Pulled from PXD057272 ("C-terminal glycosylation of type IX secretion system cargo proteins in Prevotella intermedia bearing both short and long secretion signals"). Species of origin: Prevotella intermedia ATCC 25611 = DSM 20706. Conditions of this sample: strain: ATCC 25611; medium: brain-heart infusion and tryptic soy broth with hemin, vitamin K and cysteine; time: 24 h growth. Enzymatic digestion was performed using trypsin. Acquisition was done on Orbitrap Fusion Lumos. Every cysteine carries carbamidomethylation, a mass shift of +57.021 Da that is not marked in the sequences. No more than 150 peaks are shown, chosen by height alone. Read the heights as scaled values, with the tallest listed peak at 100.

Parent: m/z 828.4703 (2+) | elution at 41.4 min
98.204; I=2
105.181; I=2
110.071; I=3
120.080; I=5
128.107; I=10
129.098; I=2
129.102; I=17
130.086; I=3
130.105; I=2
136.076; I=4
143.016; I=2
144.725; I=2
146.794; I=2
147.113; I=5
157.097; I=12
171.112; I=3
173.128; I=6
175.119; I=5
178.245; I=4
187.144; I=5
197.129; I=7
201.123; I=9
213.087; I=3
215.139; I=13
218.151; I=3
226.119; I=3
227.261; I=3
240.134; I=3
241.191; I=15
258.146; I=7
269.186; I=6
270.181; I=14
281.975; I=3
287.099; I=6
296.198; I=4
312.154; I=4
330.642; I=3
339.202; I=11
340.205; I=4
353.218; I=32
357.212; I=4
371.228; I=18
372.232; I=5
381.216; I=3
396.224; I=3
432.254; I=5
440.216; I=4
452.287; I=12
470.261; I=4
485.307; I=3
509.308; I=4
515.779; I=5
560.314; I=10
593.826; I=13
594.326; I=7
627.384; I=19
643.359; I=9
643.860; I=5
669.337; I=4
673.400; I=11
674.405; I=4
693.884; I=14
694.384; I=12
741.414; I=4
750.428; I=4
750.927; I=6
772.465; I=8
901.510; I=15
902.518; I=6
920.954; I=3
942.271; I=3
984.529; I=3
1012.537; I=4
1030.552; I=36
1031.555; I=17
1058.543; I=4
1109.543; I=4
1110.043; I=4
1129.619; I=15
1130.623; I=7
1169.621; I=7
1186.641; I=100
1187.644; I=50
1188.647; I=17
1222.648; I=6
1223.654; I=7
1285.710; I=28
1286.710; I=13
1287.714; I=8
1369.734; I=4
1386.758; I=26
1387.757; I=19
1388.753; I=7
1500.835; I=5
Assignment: GVITVGVEEVLQREK, 99%
Mods: none
Error: +0.4 ppm
Matched intensity: 78%
Cleavages seen: 12 of 14
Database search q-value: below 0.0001
Measured neutral mass: 1654.926 Da
What each peak is: a_2 at 129.102; y_1-17 at 130.086; a_2 isotope at 130.105; y_1 at 147.113; b_2 at 157.097; int. TV-28 at 173.128; int. IT-28 at 187.144; int. IT-18 at 197.129; int. TV at 201.123; int. IT at 215.139; y_2-18 at 258.146; b_3 at 270.181; b_4-18 at 353.218; int. TVGV at 357.212; b_4 at 371.228; b_4 isotope at 372.232; y_3 at 432.254; b_5-18 at 452.287; int. EVLQ at 470.261; b_6-18 at 509.308; y_8(2+) at 515.779; y_4 at 560.314; y_10(2+) at 593.826; y_10(2+) isotope at 594.326; y_11(2+) at 643.359; y_11(2+) isotope at 643.860; y_5 at 673.400; y_5 isotope at 674.405; y_12(2+) at 693.884; y_12(2+) isotope at 694.384; y_13-18(2+) at 741.414; y_13(2+) at 750.428; y_13(2+) isotope at 750.927; y_6 at 772.465; y_7 at 901.510; y_7 isotope at 902.518; y_8-18 at 1012.537; y_8 at 1030.552; y_8 isotope at 1031.555; y_9 at 1129.619; y_9 isotope at 1130.623; y_10-17 at 1169.621; y_10 at 1186.641; y_10 isotope at 1187.644; y_10 2nd isotope at 1188.647; y_11 at 1285.710; y_11 isotope at 1286.710; y_11 2nd isotope at 1287.714; y_12-17 at 1369.734; y_12 at 1386.758; y_12 isotope at 1387.757; y_12 2nd isotope at 1388.753